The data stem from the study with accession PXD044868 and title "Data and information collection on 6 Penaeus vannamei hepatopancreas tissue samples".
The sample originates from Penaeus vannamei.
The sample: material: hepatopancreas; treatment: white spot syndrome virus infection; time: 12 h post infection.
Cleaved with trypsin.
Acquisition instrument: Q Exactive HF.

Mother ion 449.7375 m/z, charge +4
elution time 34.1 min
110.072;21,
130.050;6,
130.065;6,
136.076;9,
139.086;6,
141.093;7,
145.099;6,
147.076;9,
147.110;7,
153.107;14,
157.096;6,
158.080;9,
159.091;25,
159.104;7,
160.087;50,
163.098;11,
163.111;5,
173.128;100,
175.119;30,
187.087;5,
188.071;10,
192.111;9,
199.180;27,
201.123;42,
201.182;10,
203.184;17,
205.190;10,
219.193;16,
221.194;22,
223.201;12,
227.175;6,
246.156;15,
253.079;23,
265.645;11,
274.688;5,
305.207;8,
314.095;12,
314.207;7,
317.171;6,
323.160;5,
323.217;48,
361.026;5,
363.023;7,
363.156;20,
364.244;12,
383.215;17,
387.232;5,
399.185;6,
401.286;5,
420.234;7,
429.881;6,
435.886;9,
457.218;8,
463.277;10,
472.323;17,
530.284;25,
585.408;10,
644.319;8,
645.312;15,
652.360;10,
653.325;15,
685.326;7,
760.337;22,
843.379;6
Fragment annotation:
110.072 → imm H
175.119 → y1
192.111 → y3++
246.156 → y2
265.645 → y4++
323.160 → y5++
383.215 → y3
530.284 → y4
645.312 → y5
760.337 → y6
843.379 → y7-CH4SO
Assignment: [+304.2054]-SLIISAM[+15.9949]DDFHAR (confidence 99%)
Chemical formula: C71[13C]7H126N21[15N]O24S; Precursor mass error: -1.8 ppm; Bonds covered: 6 of 12; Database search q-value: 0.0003